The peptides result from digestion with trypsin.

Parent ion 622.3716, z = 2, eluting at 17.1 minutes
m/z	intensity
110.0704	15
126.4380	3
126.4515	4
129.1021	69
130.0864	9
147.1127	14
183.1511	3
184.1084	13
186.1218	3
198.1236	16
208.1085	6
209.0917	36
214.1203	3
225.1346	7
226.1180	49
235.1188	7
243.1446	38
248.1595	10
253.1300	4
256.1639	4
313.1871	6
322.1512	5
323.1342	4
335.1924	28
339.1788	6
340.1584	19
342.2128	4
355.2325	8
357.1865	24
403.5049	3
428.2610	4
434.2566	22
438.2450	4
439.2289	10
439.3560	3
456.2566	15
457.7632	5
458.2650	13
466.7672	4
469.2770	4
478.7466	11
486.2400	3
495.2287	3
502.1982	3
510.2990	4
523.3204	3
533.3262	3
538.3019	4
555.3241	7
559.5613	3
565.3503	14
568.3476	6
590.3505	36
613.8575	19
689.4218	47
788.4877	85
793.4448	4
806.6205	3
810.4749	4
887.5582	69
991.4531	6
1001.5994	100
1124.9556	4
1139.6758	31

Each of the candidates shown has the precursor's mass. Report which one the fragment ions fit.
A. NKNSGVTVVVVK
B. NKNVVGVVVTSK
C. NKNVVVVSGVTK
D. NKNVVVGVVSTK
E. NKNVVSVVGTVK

The answer is NKNVVVGVVSTK, option D. Compare the matched b and y ions: 6 for A, 14 for B, 12 for C, 16 for D and 10 for E.

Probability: 99%
Matched peaks:
129.1021 y1-H2O
130.0864 y1-NH3
147.1127 y1
186.1218 internal-NV-CO
214.1203 internal-NV
225.1346 b2-H2O
226.1180 b2-NH3
243.1446 b2
248.1595 y2
256.1639 internal-VVG
313.1871 internal-NVV
335.1924 y3
339.1788 b3-H2O
340.1584 b3-NH3
342.2128 internal-KNV
355.2325 internal-VVVG
357.1865 b3
428.2610 a4
434.2566 y4
438.2450 b4-H2O
439.2289 b4-NH3
456.2566 b4
533.3262 y5
538.3019 b5-NH3
555.3241 b5
565.3503 y11^2
590.3505 y6
613.8575 parent-NH3^2
689.4218 y7
788.4877 y8
810.4749 b8
887.5582 y9
1001.5994 y10